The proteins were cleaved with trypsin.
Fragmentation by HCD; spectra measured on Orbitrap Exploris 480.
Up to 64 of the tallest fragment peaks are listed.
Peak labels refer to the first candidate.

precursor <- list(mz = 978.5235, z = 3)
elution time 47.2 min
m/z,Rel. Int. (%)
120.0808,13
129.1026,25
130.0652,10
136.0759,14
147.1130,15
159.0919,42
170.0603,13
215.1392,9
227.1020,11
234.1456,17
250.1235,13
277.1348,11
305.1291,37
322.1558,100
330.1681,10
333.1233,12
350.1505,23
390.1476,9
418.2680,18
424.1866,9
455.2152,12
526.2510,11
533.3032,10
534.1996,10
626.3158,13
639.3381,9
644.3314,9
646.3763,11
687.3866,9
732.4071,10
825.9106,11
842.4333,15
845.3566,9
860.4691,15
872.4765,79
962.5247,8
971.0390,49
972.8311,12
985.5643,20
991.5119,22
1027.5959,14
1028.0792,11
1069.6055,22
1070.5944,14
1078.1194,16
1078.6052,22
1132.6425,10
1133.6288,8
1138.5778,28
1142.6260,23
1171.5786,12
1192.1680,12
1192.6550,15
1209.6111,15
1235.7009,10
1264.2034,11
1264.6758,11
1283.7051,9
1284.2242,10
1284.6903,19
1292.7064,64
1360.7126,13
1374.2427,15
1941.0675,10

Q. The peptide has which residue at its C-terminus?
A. K (lysine).

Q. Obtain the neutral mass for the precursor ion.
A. 2932.549 Da. Working: subtract the proton mass 1.00728 from the m/z, then multiply by 3.

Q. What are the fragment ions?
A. 147.1130 = y1 +K; 234.1456 = y2 +S; 418.2680 = y4 +AI; 533.3032 = y5 +D; 646.3763 = y6 +L; 872.4765 = y8 +PE; 985.5643 = y9 +L; 1132.6425 = y10 +F; 1360.7126 = y12 +NN; 1941.0675 = y17; 971.0390 = y17²⁺; 1027.5959 = y18²⁺ +L; 1078.1194 = y19²⁺ +T; 1142.6260 = y20²⁺ +E; 1192.1680 = y21²⁺ +V; 1264.2034 = y23²⁺ +GS; 1292.7064 = y24²⁺ +G; 1374.2427 = y25²⁺ +Y; 350.1505 = b2 +WY; 129.1026 = y1-H2O; 962.5247 = y17-NH3²⁺; 1069.6055 = y19-NH3²⁺; 1133.6288 = y20-H2O²⁺; 1283.7051 = y24-H2O²⁺; 322.1558 = a2; 972.8311 = p-NH3³⁺; 227.1020 = int(PE); 330.1681 = int(VET); 455.2152 = int(PELD); 526.2510 = int(PELDA); 639.3381 = int(PELDAI); 120.0808 = immonium F; 136.0759 = immonium Y; 159.0919 = immonium W

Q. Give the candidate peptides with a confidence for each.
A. WYGGSVETLPLLEKNNFLPELDAISK [almost certain, 99%]
Probably co-isolated: ITIDGENVTLDLPENTAFMQNLQMVK (3+, m/z 978.83): 215.1392 = b2; 732.4071 = y6; 842.4333 = b8; 860.4691 = y7; 991.5119 = y8; 1138.5778 = y9; 1209.6111 = y10